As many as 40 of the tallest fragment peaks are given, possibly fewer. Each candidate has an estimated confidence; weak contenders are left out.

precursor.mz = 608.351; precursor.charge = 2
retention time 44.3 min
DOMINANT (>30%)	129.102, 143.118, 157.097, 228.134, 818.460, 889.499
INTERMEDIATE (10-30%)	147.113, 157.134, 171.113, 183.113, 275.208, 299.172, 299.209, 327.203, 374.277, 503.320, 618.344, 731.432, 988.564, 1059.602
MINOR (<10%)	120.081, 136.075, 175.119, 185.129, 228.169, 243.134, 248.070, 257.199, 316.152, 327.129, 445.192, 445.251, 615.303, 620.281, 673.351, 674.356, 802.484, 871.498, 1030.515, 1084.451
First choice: GVAVASLDEVKK
ID confidence: 0.99
Next best: n/a
Theoretical neutral mass: 1214.6871 Da; Matched intensity: 86%; Cleavages seen: 10 of 11; Neutral mass: 1214.687 Da
Marked peaks:
a_2 129.102
internal VA-CO 143.118
y_1 147.113
b_2 157.097
internal VA 171.113
b_3 228.134
internal VK 228.169
y_2-H2O 257.199
y_2 275.208
a_4 299.209
internal SLD 316.152
b_4 327.203
y_3 374.277
internal SLDE 445.192
y_8 2+ 445.251
y_4 503.320
y_5 618.344
y_6 731.432
y_7 818.460
y_8-H2O 871.498
y_8 889.499
y_9 988.564
y_10 1059.602

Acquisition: The sample is from Solanum lycopersicum. Sample conditions: strain: Micro-Tom; material: stamens from 10 mm floral buds. The protease used was trypsin. The data come from Q Exactive.